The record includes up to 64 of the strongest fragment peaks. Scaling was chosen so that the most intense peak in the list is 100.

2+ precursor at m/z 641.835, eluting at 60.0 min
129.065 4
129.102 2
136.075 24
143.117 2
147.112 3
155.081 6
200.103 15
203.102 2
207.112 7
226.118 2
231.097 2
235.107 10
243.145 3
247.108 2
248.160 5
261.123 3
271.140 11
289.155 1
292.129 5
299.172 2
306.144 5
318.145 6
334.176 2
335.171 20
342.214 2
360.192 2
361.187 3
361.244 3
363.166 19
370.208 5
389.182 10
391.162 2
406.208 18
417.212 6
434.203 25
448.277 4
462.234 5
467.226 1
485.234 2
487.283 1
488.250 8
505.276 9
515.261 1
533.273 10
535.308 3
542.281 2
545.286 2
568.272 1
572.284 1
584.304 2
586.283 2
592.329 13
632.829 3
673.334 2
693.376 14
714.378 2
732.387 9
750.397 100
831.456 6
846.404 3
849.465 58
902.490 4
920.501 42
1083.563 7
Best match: AGAYAVGTGSSLTK 0.99
Modified residues: none
Molecular formula: C55H91N15O20
Calculated mass: 1281.6565 Da
Share of listed intensity explained: 82%
Backbone bonds with an ion: 12 of 13
Residues whose order the peaks leave open: A1-G2
What each peak is:
129.065 4 b2
129.102 2 y1-H2O
136.075 24 Y immonium
143.117 2 ?
147.112 3 y1
155.081 6 ?
200.103 15 b3
203.102 2 ?
207.112 7 AY-CO internal
226.118 2 ?
231.097 2 ?
235.107 10 AY internal
243.145 3 ?
247.108 2 ?
248.160 5 y2
261.123 3 ?
271.140 11 ?
289.155 1 ?
292.129 5 GAY internal
299.172 2 ?
306.144 5 AYA internal
318.145 6 ?
334.176 2 YAV internal
335.171 20 a4
342.214 2 ?
360.192 2 ?
361.187 3 ?
361.244 3 y3
363.166 19 b4
370.208 5 ?
389.182 10 ?
391.162 2 ?
406.208 18 a5
417.212 6 ?
434.203 25 b5
448.277 4 y4
462.234 5 ?
467.226 1 ?
485.234 2 ?
487.283 1 ?
488.250 8 ?
505.276 9 a6
515.261 1 b6-H2O
533.273 10 b6
535.308 3 y5
542.281 2 y11++
545.286 2 ?
568.272 1 ?
572.284 1 b7-H2O
584.304 2 ?
586.283 2 ?
592.329 13 y6
632.829 3 parent-H2O++
673.334 2 b8-H2O
693.376 14 y7
714.378 2 ?
732.387 9 y8-H2O
750.397 100 y8
831.456 6 y9-H2O
846.404 3 ?
849.465 58 y9
902.490 4 y10-H2O
920.501 42 y10
1083.563 7 y11

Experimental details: Experimental condition: material: cell lysate; treatment: vehicle (DMSO); time: 4 h. Peptides were generated by digestion with trypsin. Mass spectrometer: Orbitrap Fusion.